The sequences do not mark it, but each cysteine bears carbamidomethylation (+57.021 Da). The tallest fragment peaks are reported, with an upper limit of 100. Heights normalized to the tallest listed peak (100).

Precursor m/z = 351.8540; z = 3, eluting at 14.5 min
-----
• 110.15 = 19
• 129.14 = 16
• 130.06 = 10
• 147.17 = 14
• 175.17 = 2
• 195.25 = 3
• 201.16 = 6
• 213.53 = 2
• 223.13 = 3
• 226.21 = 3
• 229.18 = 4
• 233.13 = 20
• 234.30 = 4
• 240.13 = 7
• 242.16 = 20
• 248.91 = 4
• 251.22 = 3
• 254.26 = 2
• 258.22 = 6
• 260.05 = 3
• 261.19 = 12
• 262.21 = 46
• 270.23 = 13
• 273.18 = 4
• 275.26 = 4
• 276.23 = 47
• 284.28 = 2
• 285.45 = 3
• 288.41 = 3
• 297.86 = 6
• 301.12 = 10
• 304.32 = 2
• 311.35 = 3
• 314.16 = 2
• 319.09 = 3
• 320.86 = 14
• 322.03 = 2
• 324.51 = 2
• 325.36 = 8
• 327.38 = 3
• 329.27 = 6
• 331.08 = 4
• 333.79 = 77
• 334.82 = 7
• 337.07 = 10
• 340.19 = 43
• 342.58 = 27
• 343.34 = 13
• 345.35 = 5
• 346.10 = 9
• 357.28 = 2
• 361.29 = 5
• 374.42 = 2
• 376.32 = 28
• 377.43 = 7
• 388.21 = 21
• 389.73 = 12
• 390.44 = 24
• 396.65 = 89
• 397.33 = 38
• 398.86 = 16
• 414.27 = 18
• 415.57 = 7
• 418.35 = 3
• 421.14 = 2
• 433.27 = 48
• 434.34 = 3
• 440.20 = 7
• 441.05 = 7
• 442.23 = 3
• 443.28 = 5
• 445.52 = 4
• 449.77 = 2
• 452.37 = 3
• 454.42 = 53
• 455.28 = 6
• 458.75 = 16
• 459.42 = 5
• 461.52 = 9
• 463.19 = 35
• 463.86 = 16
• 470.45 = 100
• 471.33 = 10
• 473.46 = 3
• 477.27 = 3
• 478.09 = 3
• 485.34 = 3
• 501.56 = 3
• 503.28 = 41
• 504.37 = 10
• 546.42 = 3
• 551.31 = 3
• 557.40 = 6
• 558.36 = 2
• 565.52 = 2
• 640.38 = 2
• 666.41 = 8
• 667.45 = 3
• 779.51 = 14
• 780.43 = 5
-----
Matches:
1. HYLHDIQK: 99%
Precursor mass error: -0.1 ppm; Explained intensity: 34%; Backbone bonds with an ion: 7 of 7; Precursor neutral mass: 1052.540 Da; Residues the ladder does not order: none
Explained peaks: imm. H (110.15), y1-H2O (129.14), y1 (147.17), a2 (273.18), y2 (275.26), b4++ (276.23), b2 (301.12), y5++ (320.86), b5++ (333.79), p-H2O+++ (346.10), y3 (388.21), b6++ (390.44), b3 (414.27), b7++ (454.42), y7++ (458.75), y4 (503.28), y4 M+1 (504.37), b4 (551.31), y5 (640.38), b5 (666.41), b5 M+1 (667.45), b6 (779.51), b6 M+1 (780.43)

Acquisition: Species of origin: Staphylococcus aureus subsp. aureus str. Newman. Experimental condition: strain: Newman; material: cells; medium: chemically defined medium without methionine; treatment: methionine addition after methionine deprivation; dose: 10 mM methionine; time: 60 min after methionine addition; method: Orbitrap Elite, label-free. The protease here was trypsin. Spectra were acquired by CID fragmentation. Fragments were measured at unit resolution, so match them within 0.5 m/z.